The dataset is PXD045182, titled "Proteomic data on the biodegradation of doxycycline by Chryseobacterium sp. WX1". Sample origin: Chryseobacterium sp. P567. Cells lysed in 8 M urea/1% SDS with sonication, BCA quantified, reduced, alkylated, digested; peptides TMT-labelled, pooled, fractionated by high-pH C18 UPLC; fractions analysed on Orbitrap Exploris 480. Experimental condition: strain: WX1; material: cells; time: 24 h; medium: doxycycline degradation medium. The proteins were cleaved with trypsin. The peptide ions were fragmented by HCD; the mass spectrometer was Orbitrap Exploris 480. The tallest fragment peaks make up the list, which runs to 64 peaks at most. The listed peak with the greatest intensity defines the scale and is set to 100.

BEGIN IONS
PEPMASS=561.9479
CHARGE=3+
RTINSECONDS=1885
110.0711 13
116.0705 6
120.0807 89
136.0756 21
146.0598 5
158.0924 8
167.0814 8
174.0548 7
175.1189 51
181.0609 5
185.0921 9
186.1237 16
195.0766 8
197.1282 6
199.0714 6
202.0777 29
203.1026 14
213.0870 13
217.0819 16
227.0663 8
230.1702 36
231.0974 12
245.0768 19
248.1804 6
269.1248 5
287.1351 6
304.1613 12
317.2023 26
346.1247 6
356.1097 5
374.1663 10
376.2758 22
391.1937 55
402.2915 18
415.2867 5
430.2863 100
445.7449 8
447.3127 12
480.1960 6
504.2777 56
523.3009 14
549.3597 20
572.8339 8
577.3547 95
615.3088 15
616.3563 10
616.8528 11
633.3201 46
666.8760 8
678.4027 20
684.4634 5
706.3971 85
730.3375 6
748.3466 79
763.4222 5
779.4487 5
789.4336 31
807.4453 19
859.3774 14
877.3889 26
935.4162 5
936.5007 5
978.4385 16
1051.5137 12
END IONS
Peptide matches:
1. (tmt)-SLFETEDELSER - 99%
Modified residues: a TMT 6/10/11-plex tag on the N-terminus | Chemical formula: C69[13C]4H115N16[15N]O28 | Monoisotopic mass: 1682.8202 Da | Matched intensity: 79% | Bond coverage: 11 of 11 | Specificity: one end was not made by the enzyme | Stretches of unproven order: none
Peak assignments:
430.29 → b2
577.35 → b3
120.08 → immonium F
706.40 → b4
748.35 → y6
504.28 → y4
391.19 → y3
175.12 → y1
633.32 → y5
230.17 → cleaved tag
789.43 → b5-18
317.20 → b1
877.39 → y7
549.36 → a3
678.40 → a4
245.08 → int ED
807.45 → b5
402.29 → a2
978.44 → y8
217.08 → int SE
615.31 → y5-18
859.38 → y7-18
203.10 → int ET-28
213.09 → int ET-18
231.10 → int ET
1051.51 → b7
304.16 → y2
374.17 → y3-17
158.09 → y1-17
227.07 → int ED-18
346.12 → int TED
199.07 → int SE-18
730.34 → y6-18
287.14 → y2-17
779.45 → a5